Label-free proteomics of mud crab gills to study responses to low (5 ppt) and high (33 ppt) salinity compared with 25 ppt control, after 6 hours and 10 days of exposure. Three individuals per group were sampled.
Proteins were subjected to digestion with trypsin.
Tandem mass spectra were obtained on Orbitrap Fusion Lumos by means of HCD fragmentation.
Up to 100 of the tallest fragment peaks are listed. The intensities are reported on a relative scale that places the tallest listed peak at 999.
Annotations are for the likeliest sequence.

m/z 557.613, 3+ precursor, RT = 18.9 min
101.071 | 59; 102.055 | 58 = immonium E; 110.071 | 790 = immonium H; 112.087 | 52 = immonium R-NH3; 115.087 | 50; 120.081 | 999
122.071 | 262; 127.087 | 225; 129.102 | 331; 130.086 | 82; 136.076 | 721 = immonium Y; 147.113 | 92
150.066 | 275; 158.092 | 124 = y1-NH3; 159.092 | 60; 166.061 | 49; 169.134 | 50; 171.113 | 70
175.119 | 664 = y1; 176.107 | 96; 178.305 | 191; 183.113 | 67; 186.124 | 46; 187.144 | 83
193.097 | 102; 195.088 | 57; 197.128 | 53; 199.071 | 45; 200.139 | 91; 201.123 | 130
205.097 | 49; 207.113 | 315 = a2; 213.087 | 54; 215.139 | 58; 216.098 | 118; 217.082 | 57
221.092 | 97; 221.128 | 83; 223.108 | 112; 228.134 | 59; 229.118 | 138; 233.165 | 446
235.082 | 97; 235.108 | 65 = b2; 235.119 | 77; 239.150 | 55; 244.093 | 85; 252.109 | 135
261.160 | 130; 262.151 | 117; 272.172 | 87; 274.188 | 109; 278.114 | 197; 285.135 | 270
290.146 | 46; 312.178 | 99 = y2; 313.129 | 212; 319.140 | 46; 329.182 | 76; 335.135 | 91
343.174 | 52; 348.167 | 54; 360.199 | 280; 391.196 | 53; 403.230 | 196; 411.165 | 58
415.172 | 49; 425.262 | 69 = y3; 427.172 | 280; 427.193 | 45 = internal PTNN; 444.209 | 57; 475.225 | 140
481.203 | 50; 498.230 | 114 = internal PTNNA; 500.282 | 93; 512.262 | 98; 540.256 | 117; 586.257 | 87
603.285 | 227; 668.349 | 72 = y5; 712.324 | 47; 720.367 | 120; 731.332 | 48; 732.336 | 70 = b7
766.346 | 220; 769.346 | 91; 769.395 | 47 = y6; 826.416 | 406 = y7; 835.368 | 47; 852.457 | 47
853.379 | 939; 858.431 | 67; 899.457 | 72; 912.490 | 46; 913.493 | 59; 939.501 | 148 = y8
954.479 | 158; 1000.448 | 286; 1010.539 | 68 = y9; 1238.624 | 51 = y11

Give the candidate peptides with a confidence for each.
AYPTNNAIGTNELHR
Estimated probability: 99%

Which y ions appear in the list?
y1, y2, y3, y5, y6, y7, y8, y9 and y11.